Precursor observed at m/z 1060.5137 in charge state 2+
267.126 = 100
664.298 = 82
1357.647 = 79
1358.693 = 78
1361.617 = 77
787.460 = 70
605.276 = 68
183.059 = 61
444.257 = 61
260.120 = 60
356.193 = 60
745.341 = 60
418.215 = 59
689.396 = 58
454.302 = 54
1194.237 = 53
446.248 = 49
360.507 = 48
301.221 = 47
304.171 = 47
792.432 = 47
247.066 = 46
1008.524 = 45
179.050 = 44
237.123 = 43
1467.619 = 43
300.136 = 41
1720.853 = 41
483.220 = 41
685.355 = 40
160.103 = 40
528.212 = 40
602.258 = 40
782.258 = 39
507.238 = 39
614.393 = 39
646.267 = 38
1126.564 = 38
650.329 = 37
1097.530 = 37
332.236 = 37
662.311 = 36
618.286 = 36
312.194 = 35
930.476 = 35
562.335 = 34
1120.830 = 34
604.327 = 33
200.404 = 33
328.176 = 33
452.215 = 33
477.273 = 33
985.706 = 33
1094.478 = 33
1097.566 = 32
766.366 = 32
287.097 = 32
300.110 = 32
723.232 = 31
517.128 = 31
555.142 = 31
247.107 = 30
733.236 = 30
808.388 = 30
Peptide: DGGGLTYVYPGTSYVTLGGSR (0.90)
Elemental formula: C94H142N24O32
Theoretical neutral mass: 2119.0222 Da
Share of listed intensity explained: 12%
Backbone bonds with an ion: 5 of 20
Source protein: D-aspartate oxidase (Ddo, D3ZDM7)
Location: 217-237
Observed mass: 2119.013 Da
Residues whose order the peaks leave open: D1-G4, T6-Y7, V8-P10, G11-Y14, V15-R21
Annotation: 664.298 is b7, 745.341 is b8-H2O, 689.396 is y7, 1720.853 is y16, 483.220 is b6-H2O, 1097.566 is y11, 287.097 is b4

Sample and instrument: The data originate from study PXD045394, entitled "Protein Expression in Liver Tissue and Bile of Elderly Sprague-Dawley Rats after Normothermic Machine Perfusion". The sample comes from Rattus norvegicus. Sample details: strain: Sprague-Dawley; material: liver tissue. The sample was digested using trypsin. The instrument was impact II.